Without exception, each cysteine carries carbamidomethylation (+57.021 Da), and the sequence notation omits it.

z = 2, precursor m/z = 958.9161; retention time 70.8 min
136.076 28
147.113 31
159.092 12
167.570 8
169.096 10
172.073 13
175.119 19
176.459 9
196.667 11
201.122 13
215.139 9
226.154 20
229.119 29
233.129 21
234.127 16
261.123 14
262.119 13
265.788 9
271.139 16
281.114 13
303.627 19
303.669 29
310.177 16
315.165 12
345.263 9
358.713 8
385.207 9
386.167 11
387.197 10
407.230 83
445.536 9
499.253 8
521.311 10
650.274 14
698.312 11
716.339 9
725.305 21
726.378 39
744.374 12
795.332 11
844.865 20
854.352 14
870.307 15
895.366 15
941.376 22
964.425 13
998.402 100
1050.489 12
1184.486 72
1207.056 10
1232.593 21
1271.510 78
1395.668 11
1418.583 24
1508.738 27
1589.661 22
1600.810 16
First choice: LDVGNFSWGSECCTR(cit)K (0.60)
Annotated peaks:
y8 998.40
y10 1271.51
y9 1184.49
y1 147.11
b2 229.12
y11 1418.58
y7 941.38
y13 1589.66
y5 725.31
y14^2 844.87
int(VGN) 271.14
b3-18 310.18
y6 854.35
int(NF) 262.12
int(GN) 172.07
a2 201.12
immonium W 159.09
int(DVGN) 386.17
y13^2 795.33
b4 385.21
b7-17 716.34
b5 499.25

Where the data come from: The study covers Caenorhabditis elegans and Homo sapiens. The enzyme used for digestion was trypsin. The peptide ions were fragmented by HCD; the mass spectrometer was Q Exactive HF.